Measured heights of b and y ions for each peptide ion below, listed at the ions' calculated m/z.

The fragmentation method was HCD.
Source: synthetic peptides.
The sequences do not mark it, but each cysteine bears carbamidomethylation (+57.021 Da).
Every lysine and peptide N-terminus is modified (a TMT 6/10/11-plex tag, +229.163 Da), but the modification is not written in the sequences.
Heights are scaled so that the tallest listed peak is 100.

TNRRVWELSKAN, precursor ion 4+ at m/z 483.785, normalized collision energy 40
<pre>
133.061 = 82 (y1);
204.098 = 17 (y2);
253.159 = 19 (b4^3+);
286.182 = 4 (b5^3+);
301.185 = 5 (b3^2+);
348.208 = 12 (b6^3+);
379.235 = 14 (b4^2+);
391.223 = 100 (b7^3+);
428.769 = 9 (b5^2+);
428.917 = 22 (b8^3+);
457.928 = 34 (b9^3+);
521.809 = 10 (b6^2+);
534.641 = 4 (y11^3+);
561.356 = 21 (y3);
577.014 = 38 (b10^3+);
586.330 = 45 (b7^2+);
600.693 = 8 (b11^3+);
642.872 = 8 (b8^2+);
648.388 = 25 (y4);
686.388 = 27 (b9^2+);
744.436 = 8 (y10^2+);
761.472 = 6 (y5)
</pre>

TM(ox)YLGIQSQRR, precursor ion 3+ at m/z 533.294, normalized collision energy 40
<pre>
166.114 = 3 (y2^2+);
175.119 = 100 (y1);
230.143 = 6 (y3^2+);
273.659 = 8 (y4^2+);
331.220 = 36 (y2);
337.688 = 11 (y5^2+);
394.230 = 10 (y6^2+);
422.741 = 15 (y7^2+);
459.279 = 6 (y3);
478.253 = 44 (b2);
479.283 = 15 (y8^2+);
546.311 = 17 (y4);
560.815 = 24 (y9^2+);
641.317 = 47 (b3);
674.369 = 18 (y5);
712.382 = 1 (b10^2+);
754.401 = 8 (b4);
787.453 = 3 (y6);
811.422 = 31 (b5);
844.475 = 18 (y7);
924.506 = 3 (b6);
957.559 = 6 (y8);
1120.622 = 1 (y9)
</pre>

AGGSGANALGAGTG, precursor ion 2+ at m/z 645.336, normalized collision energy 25
<pre>
177.087 = 12 (y2);
234.108 = 13 (y3);
362.167 = 18 (y5);
630.341 = 21 (b6);
744.384 = 28 (b7);
815.421 = 82 (b8);
928.505 = 100 (b9);
985.526 = 34 (b10);
1056.564 = 36 (b11)
</pre>

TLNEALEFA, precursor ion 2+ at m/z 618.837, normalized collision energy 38
<pre>
237.123 = 32 (y2);
331.218 = 8 (b1);
444.302 = 10 (b2);
558.345 = 17 (b3);
687.387 = 68 (b4);
758.425 = 100 (b5);
871.509 = 39 (b6);
1000.551 = 35 (b7)
</pre>

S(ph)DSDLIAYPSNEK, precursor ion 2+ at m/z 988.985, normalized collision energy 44
<pre>
376.276 = 100 (y1);
397.169 = 13 (b1);
505.318 = 31 (y2);
512.195 = 9 (b2);
619.361 = 16 (y3);
706.393 = 14 (y4);
714.254 = 29 (b4);
803.446 = 61 (y5);
827.339 = 10 (b5);
966.509 = 8 (y6)
</pre>

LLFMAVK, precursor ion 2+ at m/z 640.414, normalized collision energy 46
<pre>
343.254 = 100 (b1);
376.276 = 55 (y1);
456.338 = 62 (b2);
475.344 = 19 (y2);
546.381 = 21 (y3);
603.407 = 47 (b3);
677.422 = 17 (y4);
734.447 = 30 (b4);
805.484 = 17 (b5);
824.490 = 11 (y5);
904.553 = 3 (b6);
937.574 = 5 (y6)
</pre>

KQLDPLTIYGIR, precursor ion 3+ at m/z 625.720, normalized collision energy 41
<pre>
175.119 = 21 (y1);
288.203 = 1 (y2);
294.218 = 9 (b1^2+);
345.224 = 4 (y3);
358.247 = 20 (b2^2+);
414.789 = 9 (b3^2+);
472.302 = 100 (b4^2+);
508.288 = 7 (y4);
520.829 = 8 (b5^2+);
577.371 = 11 (b6^2+);
587.428 = 4 (b1);
621.372 = 5 (y5);
627.895 = 9 (b7^2+);
684.437 = 2 (b8^2+);
715.487 = 3 (b2);
722.420 = 11 (y6);
835.504 = 3 (y7);
932.556 = 52 (y8);
943.598 = 5 (b4);
1047.583 = 2 (y9);
1160.667 = 1 (y10);
1288.726 = 2 (y11)
</pre>

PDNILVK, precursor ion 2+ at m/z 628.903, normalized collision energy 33
<pre>
376.276 = 94 (y1);
442.250 = 100 (b2);
475.344 = 27 (y2);
556.293 = 21 (b3);
588.428 = 37 (y3);
669.377 = 28 (b4);
782.461 = 27 (b5);
815.555 = 56 (y5);
881.529 = 24 (b6);
930.582 = 8 (y6)
</pre>

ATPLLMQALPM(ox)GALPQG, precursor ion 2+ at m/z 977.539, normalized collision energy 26
<pre>
204.098 = 4 (y2);
301.151 = 100 (y3);
402.255 = 3 (b2);
414.235 = 10 (y4);
542.293 = 1 (y6);
612.392 = 2 (b4);
689.329 = 1 (y7);
725.476 = 4 (b5);
786.381 = 29 (y8);
856.516 = 5 (b6);
899.466 = 3 (y9);
984.575 = 6 (b7);
1055.612 = 15 (b8);
1168.696 = 77 (b9);
1412.784 = 1 (b11);
1540.843 = 6 (b13);
1653.927 = 24 (b14)
</pre>

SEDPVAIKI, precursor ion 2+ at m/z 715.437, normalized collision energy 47
<pre>
317.202 = 21 (b1);
446.245 = 23 (b2);
489.360 = 26 (y2);
561.272 = 100 (b3);
602.444 = 8 (y3);
658.325 = 15 (b4);
673.481 = 11 (y4);
757.393 = 17 (b5);
772.549 = 3 (y5);
828.430 = 16 (b6);
869.602 = 9 (y6);
941.514 = 2 (b7)
</pre>

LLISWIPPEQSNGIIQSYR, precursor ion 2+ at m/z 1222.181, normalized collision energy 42
<pre>
175.119 = 14 (y1);
338.182 = 4 (y2);
343.254 = 100 (b1);
425.214 = 4 (y3);
456.338 = 97 (b2);
553.273 = 4 (y4);
569.422 = 55 (b3);
656.454 = 68 (b4);
666.357 = 5 (y5);
836.462 = 7 (y7);
842.534 = 10 (b5);
950.505 = 4 (y8);
955.618 = 4 (b6);
1037.537 = 4 (y9);
1165.596 = 7 (y10);
1294.639 = 2 (y11);
1391.691 = 5 (y12);
1488.744 = 17 (y13);
1601.828 = 1 (y14)
</pre>

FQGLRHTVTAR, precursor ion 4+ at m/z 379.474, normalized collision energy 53
<pre>
175.119 = 100 (y1);
246.156 = 25 (y2);
274.164 = 4 (y5^2+);
347.204 = 41 (y3);
377.239 = 53 (b1);
416.256 = 5 (b5^2+);
446.272 = 8 (y4);
505.297 = 22 (b2);
547.320 = 8 (y5);
562.319 = 24 (b3);
675.403 = 9 (b4);
684.379 = 1 (y6)
</pre>